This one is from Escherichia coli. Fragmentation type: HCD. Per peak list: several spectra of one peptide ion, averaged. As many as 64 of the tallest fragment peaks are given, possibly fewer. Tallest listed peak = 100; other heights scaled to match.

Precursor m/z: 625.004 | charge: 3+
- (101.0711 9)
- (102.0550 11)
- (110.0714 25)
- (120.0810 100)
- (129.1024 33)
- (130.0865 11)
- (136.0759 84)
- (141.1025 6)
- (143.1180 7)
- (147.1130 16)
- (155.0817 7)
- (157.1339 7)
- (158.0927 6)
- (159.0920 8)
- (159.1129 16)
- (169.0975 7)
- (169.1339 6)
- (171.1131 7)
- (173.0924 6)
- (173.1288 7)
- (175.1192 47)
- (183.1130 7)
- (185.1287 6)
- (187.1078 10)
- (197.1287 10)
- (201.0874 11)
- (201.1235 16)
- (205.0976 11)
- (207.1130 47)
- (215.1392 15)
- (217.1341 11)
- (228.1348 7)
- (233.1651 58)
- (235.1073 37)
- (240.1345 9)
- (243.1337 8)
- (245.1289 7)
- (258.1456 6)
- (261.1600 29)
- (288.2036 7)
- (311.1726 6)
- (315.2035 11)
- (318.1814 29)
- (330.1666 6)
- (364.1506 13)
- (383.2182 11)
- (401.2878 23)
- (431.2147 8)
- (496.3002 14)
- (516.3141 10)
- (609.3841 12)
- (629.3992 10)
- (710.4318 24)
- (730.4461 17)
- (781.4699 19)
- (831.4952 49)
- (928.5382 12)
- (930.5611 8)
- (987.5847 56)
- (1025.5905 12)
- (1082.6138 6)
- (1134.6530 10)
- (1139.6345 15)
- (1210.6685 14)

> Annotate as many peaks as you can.
- Imm-E, 102.0550
- Imm-H, 110.0714
- Imm-F, 120.0810
- Imm-Y, 136.0759
- int. VA-CO, 143.1180
- int. GP, 155.0817
- int. LA-CO, 157.1339
- y1-NH3, 158.0927
- int. SV-CO, 159.1129
- int. SV-H2O, 169.0975
- int. VA, 171.1131
- int. AT, 173.0924
- int. LS-CO, 173.1288
- y1, 175.1192
- int. LS-H2O, 183.1130
- int. LA, 185.1287
- int. SV, 187.1078
- int. TL-H2O, 197.1287
- int. AE, 201.0874
- int. LS, 201.1235
- a2, 207.1130
- int. TL, 215.1392
- int. PF-CO, 217.1341
- int. VAG, 228.1348
- b2, 235.1073
- int. SVA-H2O, 240.1345
- int. EL, 243.1337
- int. PF, 245.1289
- int. SVA, 258.1456
- int. ELS, 330.1666
- b3, 364.1506
- y3, 383.2182
- y4, 496.3002
- y5, 609.3841
- y6, 710.4318
- y7, 781.4699
- y8, 928.5382
- y9, 1025.5905
- y10, 1082.6138
- y11, 1139.6345
- y12, 1210.6685

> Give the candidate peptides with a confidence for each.
1. YAELSVAGGPFATLLAHR [99%]